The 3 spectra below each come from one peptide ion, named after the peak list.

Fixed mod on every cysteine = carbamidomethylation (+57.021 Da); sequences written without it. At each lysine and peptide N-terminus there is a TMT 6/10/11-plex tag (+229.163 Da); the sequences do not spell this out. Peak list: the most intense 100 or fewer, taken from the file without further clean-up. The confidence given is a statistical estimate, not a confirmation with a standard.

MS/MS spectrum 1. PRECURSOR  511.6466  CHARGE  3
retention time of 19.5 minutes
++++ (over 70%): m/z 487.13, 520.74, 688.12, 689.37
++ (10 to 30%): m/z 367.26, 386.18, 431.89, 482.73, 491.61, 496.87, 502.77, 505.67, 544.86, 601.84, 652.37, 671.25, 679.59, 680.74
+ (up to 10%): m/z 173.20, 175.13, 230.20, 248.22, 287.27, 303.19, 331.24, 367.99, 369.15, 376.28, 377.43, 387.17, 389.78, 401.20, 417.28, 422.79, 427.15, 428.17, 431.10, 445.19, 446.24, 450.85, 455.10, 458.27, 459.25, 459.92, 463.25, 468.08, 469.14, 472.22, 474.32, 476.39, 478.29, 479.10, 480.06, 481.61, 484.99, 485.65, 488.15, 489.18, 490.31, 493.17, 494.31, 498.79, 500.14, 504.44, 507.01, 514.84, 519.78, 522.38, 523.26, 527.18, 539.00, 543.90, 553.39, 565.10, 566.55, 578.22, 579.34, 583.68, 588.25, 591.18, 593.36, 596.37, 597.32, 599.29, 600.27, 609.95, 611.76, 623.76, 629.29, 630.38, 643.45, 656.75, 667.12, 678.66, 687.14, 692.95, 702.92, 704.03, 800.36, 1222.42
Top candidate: TNPEEKK [98%]
Mass error: +0.1 ppm
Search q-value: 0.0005
Protein's organism: Mus musculus
Marked peaks: parent-H2O^3 505.67; y5^2 544.86; y3^2 431.89; y6^2 601.84; b4 671.25; y2^2 367.26; b2 445.19; b6^2 579.34; b5 800.36; b1 331.24; y1 376.28; b2 13C 446.24; y1 13C 377.43

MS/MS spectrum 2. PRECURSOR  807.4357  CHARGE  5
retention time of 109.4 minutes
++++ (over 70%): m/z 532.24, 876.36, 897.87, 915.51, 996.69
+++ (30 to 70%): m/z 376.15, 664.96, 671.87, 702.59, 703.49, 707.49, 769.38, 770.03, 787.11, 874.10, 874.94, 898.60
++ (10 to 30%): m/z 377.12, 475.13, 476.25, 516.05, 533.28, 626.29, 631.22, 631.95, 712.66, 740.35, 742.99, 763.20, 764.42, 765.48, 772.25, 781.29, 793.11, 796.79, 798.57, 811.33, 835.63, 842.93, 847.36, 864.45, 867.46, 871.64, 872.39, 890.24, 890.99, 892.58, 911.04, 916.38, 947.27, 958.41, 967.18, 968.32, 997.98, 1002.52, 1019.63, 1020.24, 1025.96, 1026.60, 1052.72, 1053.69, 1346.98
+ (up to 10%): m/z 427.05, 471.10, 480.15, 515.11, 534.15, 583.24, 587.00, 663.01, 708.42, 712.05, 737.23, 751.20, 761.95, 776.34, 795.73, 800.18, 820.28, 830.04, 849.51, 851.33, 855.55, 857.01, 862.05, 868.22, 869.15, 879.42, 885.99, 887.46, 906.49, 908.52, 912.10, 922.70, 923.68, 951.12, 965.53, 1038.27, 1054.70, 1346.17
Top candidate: AFNNKGDGPYSLVAVINSAQDAPSEAPTEVGVK [99%]
Mass error: +0.2 ppm
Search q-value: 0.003
Protein's organism: Mus musculus
Marked peaks: b15^2 996.69; y3 532.24; y1 376.15; y11^2 671.87; y12^2 707.49; y2 475.13; y3 13C 533.28; b8^2 631.95; y4 631.22; y7 958.41; y1 13C 377.12; b22^2 1346.17; b10^2 761.95; b12^2 862.05

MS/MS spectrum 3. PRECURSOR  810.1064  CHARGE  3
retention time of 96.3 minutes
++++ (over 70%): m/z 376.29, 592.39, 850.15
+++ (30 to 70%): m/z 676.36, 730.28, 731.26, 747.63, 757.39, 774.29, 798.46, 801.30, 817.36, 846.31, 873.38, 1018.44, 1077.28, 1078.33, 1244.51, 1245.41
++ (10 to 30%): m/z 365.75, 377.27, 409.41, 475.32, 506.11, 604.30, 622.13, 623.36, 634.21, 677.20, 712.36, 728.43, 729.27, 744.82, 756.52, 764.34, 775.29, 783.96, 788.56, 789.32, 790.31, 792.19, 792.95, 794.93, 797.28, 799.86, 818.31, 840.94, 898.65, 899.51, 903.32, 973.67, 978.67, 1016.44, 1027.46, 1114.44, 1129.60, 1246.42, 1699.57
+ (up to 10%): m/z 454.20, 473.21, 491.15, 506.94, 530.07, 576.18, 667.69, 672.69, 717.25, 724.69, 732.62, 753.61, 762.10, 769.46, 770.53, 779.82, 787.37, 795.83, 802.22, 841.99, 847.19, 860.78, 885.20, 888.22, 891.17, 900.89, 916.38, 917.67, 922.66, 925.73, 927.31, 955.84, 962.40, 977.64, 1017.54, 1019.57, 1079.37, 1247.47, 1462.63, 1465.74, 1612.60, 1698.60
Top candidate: VWDCTWPAPLGVSPGTVK [99%]
Mass error: -2.2 ppm
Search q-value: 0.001
Protein's organism: Mus musculus
Marked peaks: b13^2 850.15; y10^2 592.39; y1 376.29; y5 730.28; y12^2 676.36; b11-H2O^2 747.63; y5 13C 731.26; y6 817.36; b6 1077.28; y5^2 365.75; b12-H2O^2 797.28; y6 13C 818.31; y2 475.32; b10^2 728.43; b4 790.31; b13-H2O^2 840.94; y1 13C 377.27; b16^2 977.64; y13^2 769.46; b5 891.17; b13 1698.60; y3 576.18; b15^2 927.31; y7 916.38

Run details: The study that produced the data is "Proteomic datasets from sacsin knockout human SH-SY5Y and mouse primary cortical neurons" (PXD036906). Biological source: Mus musculus. The proteins were cleaved with trypsin. Fragmented by CID. The fragment scans are low resolution (about ±0.5 m/z).